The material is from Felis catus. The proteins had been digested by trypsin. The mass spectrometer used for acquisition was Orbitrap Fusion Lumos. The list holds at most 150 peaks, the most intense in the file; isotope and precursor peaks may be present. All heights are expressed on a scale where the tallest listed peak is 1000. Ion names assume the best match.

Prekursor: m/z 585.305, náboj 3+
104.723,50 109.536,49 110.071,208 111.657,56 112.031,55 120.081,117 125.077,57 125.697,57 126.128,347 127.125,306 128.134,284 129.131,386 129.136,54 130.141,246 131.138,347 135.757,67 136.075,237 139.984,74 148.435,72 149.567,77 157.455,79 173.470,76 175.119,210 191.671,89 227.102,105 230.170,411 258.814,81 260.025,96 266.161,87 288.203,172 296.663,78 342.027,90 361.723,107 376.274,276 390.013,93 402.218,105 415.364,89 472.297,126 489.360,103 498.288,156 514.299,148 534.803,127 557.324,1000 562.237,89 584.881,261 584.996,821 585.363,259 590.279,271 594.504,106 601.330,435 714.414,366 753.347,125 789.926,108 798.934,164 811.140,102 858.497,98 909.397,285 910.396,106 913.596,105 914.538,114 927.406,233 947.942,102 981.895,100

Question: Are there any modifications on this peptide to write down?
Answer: Yes, the peptide is modified: a TMT 6/10/11-plex tag on the N-terminus and carbamidomethylation on C1.

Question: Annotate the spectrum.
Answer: y5 = 601.33 | tag ion = 230.17 | tag reporter = 129.13 | y6 = 714.41 | tag reporter = 126.13 | tag reporter = 131.14 | tag reporter = 127.13 | b6-18 = 909.40 | tag reporter = 128.13 | b3 = 590.28 | tag reporter = 130.14 | Y immonium = 136.08 | b6 = 927.41 | y1 = 175.12 | y2 = 288.20 | y4 = 514.30 | b4 = 753.35 | y8 = 914.54 | b6-18+i = 910.40 | tag reporter = 129.14

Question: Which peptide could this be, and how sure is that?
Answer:
  (tmt)-C(cam)AEYSSLLSPELR [confident, 99%]

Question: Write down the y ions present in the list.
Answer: y1, y2, y4, y5, y6 and y8.

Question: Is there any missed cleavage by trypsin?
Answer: No site was missed.

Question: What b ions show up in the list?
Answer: b3, b4 and b6.